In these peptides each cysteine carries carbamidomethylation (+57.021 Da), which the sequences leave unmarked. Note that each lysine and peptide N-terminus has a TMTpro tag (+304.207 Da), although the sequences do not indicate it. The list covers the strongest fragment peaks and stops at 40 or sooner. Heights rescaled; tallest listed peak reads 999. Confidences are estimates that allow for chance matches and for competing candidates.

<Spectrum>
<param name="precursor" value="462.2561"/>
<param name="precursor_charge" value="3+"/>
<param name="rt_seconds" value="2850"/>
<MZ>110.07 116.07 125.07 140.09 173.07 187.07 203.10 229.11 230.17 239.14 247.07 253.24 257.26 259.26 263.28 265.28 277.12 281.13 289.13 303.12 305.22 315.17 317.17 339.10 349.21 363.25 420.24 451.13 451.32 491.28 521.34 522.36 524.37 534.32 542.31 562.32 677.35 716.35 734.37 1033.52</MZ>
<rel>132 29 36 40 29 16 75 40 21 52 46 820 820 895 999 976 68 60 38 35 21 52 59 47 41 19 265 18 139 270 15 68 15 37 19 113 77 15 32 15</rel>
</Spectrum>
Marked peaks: whole tag = 305.22 | b1 = 420.24 | y1 = 451.32 | b2 = 491.28 | y2 = 522.36 | a3 = 534.32 | b3 = 562.32 | b4 = 677.35 | b5-H2O = 716.35 | b5 = 734.37
Suggested sequence: DAADGEAK
Estimated confidence: 0.99
Mass error: -1.9 ppm | Matched intensity: 16% | Observed mass: 1383.746 Da

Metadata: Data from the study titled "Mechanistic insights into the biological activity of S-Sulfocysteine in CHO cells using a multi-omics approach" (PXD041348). This one is from Cricetulus griseus. Sample conditions: run type: fraction series; strain: CHO-K1 GS; material: cells; extract: tryptic peptides, high pH reversed-phase fraction; fraction: fraction 1. Proteolysis: trypsin. Acquired on timsTOF Pro.